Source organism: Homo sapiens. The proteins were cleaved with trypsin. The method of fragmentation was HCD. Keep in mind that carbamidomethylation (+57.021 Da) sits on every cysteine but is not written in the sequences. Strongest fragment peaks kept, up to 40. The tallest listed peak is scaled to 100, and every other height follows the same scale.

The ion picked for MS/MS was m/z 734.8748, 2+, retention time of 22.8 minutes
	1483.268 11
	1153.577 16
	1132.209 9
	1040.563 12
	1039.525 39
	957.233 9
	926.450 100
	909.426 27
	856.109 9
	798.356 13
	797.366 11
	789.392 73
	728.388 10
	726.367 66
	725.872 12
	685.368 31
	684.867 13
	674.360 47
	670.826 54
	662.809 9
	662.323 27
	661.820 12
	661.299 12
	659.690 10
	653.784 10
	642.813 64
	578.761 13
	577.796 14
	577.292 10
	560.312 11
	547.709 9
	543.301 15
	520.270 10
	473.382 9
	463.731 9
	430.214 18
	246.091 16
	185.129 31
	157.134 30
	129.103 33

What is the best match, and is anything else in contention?
#1 ALMNLHN(deam)NEAGRK | 0.90
#2 ALMNLHNN(deam)EAGRK | 0.10
Positional isomers that this scan does not fully resolve.

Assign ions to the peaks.
129.103 y1-18, 157.134 a2, 185.129 b2, 246.091 internal MN, 430.214 b4, 463.731 y8(2+), 520.270 y9(2+), 543.301 b5, 560.312 y5, 577.292 y10(2+), 577.796 y10(2+) 13C, 642.813 y11(2+), 661.820 b12(2+), 674.360 y6, 725.872 precursor-18(2+), 726.367 precursor-17(2+), 789.392 y7, 909.426 b8, 926.450 y8, 1039.525 y9, 1153.577 y10

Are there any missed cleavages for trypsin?
The count is 1, after R12.

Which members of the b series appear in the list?
b2, b4, b5, b8 and b12.

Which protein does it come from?
Protein Wnt-4 (WNT4, P56705), residues 184 to 196.